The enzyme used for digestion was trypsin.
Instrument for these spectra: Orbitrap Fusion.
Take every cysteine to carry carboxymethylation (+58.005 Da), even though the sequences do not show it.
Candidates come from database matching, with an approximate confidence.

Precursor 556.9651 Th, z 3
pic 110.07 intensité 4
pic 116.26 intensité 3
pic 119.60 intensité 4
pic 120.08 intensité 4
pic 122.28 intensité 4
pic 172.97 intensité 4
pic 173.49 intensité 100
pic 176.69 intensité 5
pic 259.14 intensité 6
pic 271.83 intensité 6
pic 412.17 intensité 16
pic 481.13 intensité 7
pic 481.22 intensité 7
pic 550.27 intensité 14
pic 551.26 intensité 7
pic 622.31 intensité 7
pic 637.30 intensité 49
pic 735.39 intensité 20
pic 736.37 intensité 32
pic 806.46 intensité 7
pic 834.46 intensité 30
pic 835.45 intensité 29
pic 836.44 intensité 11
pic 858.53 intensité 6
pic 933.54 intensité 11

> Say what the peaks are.
imm. H at 110.07, y2-17 at 259.14, b3 at 412.17, y4 at 550.27, b5 at 622.31, y5 at 637.30, b6 at 735.39, y6 at 736.37, b7 at 834.46, y7 at 835.45, b8 at 933.54

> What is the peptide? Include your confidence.
CLHPLLVVVSCLTR
Estimated probability: 0.99

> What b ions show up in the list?
b3, b5, b6, b7 and b8.

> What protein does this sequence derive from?
ATP-dependent RNA helicase DHX30 (DHX30, Q7L2E3), residues 895 to 908.